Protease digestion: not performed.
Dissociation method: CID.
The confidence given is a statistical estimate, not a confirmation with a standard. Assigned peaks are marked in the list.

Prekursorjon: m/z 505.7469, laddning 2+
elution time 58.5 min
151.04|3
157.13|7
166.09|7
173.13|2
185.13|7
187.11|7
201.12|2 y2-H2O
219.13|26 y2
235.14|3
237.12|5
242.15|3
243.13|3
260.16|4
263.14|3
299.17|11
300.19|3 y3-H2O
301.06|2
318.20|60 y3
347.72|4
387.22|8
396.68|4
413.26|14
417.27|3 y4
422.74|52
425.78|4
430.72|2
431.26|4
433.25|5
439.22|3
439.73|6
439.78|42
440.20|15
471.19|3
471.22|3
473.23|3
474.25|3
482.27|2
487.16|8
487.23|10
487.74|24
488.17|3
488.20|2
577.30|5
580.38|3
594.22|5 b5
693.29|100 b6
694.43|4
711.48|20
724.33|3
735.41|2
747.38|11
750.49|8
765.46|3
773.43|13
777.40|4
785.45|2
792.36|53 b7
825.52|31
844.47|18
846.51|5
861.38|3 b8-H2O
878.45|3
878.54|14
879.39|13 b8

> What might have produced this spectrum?
* PYM[+15.9949]DAVVSL (prob. 0.99)
Probable second peptide in the scan: AINPKLLQL/2 at m/z 505.32, with b2 (185.13) | y2 (260.16) | b3 (299.17) | y6 (711.48) | b7 (750.49) | y7 (825.52) | b8 (878.54)